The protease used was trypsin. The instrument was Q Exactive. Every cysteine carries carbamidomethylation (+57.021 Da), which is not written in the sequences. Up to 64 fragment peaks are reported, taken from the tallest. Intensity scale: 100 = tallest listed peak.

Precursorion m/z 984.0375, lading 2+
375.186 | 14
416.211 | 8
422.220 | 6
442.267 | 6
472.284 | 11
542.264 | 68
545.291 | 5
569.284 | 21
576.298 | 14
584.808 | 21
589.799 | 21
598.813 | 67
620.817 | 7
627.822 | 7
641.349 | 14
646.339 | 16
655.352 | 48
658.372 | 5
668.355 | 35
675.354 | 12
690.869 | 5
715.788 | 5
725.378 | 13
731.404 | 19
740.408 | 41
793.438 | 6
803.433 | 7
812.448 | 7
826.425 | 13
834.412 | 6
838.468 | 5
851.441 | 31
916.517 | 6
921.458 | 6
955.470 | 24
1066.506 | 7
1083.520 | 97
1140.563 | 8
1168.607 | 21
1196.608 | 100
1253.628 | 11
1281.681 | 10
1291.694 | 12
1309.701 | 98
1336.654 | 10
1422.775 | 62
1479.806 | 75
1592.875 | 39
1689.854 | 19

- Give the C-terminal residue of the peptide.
  Glycine [G].

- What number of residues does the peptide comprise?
  It contains 19 residues.

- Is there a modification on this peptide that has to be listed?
  No, none to report.

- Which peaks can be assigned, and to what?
  375.186 → y4+
545.291 → y6+
658.372 → y7+
422.220 → b4+
569.284 → b5+
668.355 → b6+
725.378 → b7+
826.425 → b8+
955.470 → b9+
1083.520 → b10+
542.264 → b10++
1196.608 → b11+
598.813 → b11++
1309.701 → b12+
655.352 → b12++
1422.775 → b13+
1479.806 → b14+
740.408 → b14++
1592.875 → b15+
1281.681 → y13-H2O+
1066.506 → b10-NH3+
589.799 → b11-H2O++
1291.694 → b12-H2O+
646.339 → b12-H2O++
731.404 → b14-H2O++

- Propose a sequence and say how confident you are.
  LGHNFVGTEQILLGLIGEG - 0.99